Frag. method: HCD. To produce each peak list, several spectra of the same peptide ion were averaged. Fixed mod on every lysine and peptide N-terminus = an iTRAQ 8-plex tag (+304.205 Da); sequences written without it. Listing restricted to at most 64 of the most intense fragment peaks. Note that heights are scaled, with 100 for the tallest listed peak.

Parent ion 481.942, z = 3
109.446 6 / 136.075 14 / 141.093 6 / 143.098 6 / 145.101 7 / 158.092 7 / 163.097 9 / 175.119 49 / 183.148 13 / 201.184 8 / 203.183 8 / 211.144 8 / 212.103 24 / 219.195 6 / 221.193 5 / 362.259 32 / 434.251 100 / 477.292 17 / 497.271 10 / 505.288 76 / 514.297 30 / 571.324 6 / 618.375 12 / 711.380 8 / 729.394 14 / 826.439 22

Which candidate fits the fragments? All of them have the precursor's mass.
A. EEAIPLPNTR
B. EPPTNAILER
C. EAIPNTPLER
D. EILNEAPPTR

Option C: EAIPNTPLER. How many b and y ions does each candidate match? 2 for A, 3 for B, 7 for C and 2 for D.

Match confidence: confident, 99%
Annotation:
m/z 175.12: y1+
m/z 514.30: y4+
m/z 729.39: y6+
m/z 826.44: y7+
m/z 434.25: b1+
m/z 505.29: b2+
m/z 618.38: b3+
m/z 158.09: y1-NH3+
m/z 497.27: y4-NH3+
m/z 711.38: y6-H2O+
m/z 477.29: a2+
m/z 183.15: internal IP-CO
m/z 211.14: internal IP
m/z 212.10: internal PN